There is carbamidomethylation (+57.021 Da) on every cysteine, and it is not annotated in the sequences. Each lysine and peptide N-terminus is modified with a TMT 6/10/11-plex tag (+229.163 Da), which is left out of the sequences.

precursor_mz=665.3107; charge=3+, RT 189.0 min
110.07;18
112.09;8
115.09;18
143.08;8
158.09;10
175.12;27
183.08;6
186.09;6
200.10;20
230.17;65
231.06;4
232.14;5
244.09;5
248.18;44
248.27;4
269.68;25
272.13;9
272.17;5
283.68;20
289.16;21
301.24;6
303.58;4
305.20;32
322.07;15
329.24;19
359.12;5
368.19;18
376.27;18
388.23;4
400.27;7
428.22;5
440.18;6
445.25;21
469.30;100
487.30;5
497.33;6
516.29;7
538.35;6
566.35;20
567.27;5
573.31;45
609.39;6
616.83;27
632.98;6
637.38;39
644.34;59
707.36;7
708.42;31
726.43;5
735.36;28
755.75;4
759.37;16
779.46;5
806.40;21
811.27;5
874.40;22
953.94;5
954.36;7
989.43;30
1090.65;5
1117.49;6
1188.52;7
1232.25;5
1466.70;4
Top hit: VAS(+79.97)PAAAQDDDAGAGVGGR [99%]
Modifications: phosphorylation on S3
Neutral mass: 1992.910 Da
Identified fragments: 112.09: Imm-R-NH3; 115.09: internal AA-CO; 143.08: internal AA; 158.09: y1-NH3; 175.12: y1; 186.09: internal GAG; 200.10: internal AQ; 230.17: intact tag; 231.06: internal DD; 232.14: y2; 244.09: internal QD; 272.13: y3-NH3; 289.16: y3; 301.24: a1; 329.24: b1; 359.12: internal QDD; 388.23: y4; 400.27: b2; 428.22: y5-NH3; 445.25: y5; 469.30: b3-H3PO4; 516.29: y6; 566.35: b4-H3PO4; 567.27: b3; 573.31: y7; 637.38: b5-H3PO4; 644.34: y8; 707.36: a5; 708.42: b6-H3PO4; 735.36: b5; 759.37: y9; 779.46: b7-H3PO4; 806.40: b6; 874.40: y10; 989.43: y11; 1117.49: y12; 1188.52: y13

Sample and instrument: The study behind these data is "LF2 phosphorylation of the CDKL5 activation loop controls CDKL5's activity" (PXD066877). Sampled organism(s): Chlamydomonas reinhardtii. Recorded for this sample: method: TMT 6-plex, Q Exactive Plus. The digesting enzyme was trypsin. Fragmented using HCD.